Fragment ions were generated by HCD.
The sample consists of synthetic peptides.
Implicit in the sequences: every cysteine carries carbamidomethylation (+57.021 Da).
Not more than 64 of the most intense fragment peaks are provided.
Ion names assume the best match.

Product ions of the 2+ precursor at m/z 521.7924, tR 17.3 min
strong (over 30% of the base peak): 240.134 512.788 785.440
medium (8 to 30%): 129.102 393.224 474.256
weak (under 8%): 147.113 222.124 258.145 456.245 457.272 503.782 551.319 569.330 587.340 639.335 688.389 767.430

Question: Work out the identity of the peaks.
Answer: y1-18 (129.102), y1 (147.113), b2-18 (240.134), b2 (258.145), y7^2+ (393.224), b4 (456.245), y8^2+ (457.272), y4 (474.256), prec-18^2+ (512.788), b5-18 (551.319), b5 (569.330), y5 (587.340), int PTIPTE (639.335), y6 (688.389), b7 (767.430), y7 (785.440)

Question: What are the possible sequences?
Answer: EKPTIPTEK (high)